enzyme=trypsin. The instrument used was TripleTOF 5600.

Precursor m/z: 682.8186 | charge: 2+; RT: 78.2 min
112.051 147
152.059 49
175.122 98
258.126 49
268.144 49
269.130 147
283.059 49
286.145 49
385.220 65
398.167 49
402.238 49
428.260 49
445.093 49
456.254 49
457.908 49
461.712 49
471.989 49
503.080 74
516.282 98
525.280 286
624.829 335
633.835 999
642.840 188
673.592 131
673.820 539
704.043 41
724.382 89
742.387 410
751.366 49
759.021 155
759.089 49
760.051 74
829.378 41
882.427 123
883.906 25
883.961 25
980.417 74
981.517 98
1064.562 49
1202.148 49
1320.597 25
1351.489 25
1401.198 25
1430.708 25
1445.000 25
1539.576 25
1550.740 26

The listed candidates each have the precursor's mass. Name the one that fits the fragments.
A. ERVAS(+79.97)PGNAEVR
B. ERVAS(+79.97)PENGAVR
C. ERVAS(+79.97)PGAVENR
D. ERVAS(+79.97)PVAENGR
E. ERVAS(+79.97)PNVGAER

Candidate B. The b and y ion matches total 6 for A, 8 for B, 6 for C, 6 for D and 6 for E.

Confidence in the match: very strong
Fragment ions:
633.835  parent-H3PO4²⁺
673.820  parent-H2O²⁺
742.387  y(7)
525.280  b(5)-H3PO4
269.130  b(2)-NH3
882.427  y(9)-H3PO4
516.282  y(5)
981.517  y(10)-H3PO4
175.122  y(1)
724.382  y(7)-H2O
980.417  y(9)
385.220  b(3)
268.144  b(2)-H2O
286.145  b(2)
398.167  internal PENG
402.238  y(4)
428.260  a(4)
456.254  b(4)
751.366  b(7)-H3PO4